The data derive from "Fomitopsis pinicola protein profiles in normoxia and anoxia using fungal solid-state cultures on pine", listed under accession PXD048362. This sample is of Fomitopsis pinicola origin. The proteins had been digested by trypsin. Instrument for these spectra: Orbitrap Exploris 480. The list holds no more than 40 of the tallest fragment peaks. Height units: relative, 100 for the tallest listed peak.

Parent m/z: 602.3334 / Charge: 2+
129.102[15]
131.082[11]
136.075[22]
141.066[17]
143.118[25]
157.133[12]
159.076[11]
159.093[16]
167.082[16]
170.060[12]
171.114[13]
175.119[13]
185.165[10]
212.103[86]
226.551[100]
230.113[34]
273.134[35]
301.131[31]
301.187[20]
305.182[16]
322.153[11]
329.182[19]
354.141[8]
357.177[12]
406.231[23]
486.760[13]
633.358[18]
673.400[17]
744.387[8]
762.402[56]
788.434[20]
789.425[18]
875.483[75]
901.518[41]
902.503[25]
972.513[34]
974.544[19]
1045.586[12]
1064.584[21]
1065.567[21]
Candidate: GTAVIENLTTGK (firm, 99%)
Mods: none
Precursor error: +1.3 ppm
Intensity explained: 50%
Backbone bonds with an ion: 7 of 11
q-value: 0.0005
Protein match: Aspergillopepsin (FOMPIDRAFT_1119172, S8EAB0)
Precursor neutral mass: 1202.652 Da
Specificity: one end was not made by the enzyme
Fragment assignments: 212.103 -> b3-H2O, 875.483 -> y8, 762.402 -> y7, 230.113 -> b3, 143.118 -> internal AV-CO, 406.231 -> y4, 301.187 -> a4, 974.544 -> y9, 329.182 -> b4, 633.358 -> y6, 141.066 -> b2-H2O, 305.182 -> y3, 129.102 -> y1-H2O, 171.114 -> internal AV, 357.177 -> internal IEN, 1045.586 -> y10, 159.076 -> b2, 131.082 -> a2, 744.387 -> y7-H2O